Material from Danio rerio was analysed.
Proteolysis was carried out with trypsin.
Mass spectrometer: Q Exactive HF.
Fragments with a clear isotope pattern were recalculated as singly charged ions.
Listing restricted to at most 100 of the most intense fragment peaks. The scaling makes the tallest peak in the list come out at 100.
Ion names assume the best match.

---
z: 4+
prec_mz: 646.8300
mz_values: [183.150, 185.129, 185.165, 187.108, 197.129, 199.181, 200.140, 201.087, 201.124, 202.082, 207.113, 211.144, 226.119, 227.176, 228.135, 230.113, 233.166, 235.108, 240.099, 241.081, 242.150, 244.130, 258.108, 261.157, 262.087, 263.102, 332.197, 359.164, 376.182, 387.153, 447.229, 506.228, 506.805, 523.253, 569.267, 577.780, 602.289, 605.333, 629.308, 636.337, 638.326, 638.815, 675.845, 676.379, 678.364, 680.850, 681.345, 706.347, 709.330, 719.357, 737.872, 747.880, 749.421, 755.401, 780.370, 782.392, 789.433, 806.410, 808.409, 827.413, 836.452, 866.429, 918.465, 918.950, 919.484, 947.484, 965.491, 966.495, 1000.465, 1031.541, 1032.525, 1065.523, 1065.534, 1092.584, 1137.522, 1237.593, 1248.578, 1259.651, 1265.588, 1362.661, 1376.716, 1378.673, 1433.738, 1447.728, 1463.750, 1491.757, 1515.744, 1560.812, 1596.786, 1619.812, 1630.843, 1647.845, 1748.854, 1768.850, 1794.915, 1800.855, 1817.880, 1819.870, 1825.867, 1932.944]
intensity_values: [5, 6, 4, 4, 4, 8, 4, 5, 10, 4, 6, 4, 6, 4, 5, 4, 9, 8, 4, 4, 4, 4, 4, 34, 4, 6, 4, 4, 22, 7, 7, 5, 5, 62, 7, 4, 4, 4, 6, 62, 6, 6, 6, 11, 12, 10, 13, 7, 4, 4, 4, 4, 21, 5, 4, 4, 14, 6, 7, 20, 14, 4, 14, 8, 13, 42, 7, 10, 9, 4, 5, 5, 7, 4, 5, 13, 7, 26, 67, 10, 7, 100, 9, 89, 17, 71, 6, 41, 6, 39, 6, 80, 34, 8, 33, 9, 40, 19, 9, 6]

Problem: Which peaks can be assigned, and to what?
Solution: internal LI-28 (199.181), internal NI-28 (200.140), internal SL (201.124), b(2) (202.082), internal LI (227.176), internal NI (228.135), internal QE-28 (230.113), internal FD-28 (235.108), internal QE-18 (240.099), internal QL (242.150), y(2)-17 (244.130), internal QE (258.108), y(2) (261.157), internal FD (263.102), y(3) (376.182), y(4)-17 (506.228), y(4) (523.253), b(10)^2 (569.267), y(16)^3 (629.308), y(5) (636.337), b(13)-17^2 (737.872), y(6) (749.421), y(7) (836.452), b(15)-17^2 (866.429), y(8)-18 (947.484), y(8) (965.491), b(9) (1000.465), b(18)^2 (1031.541), b(10) (1137.522), a(11) (1237.593), b(11)-17 (1248.578), b(11) (1265.588), b(12) (1378.673), b(13) (1491.757), b(14) (1619.812), b(15) (1748.854), b(16)-18 (1817.880)

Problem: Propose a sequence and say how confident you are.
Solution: SNIDRLEGDHQLIQESLIFDNK - 0.99

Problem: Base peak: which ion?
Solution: Ion b(12) is the peak at m/z 1378.673: the first 12 residues (SNIDRLEGDHQL), charge 1+.

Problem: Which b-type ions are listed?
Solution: b2, b9, b10, b11, b12, b13, b14, b15 and b18.

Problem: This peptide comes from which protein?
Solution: Actinin, alpha 2 (actn2b, Q2YDR5), residues 691 to 712.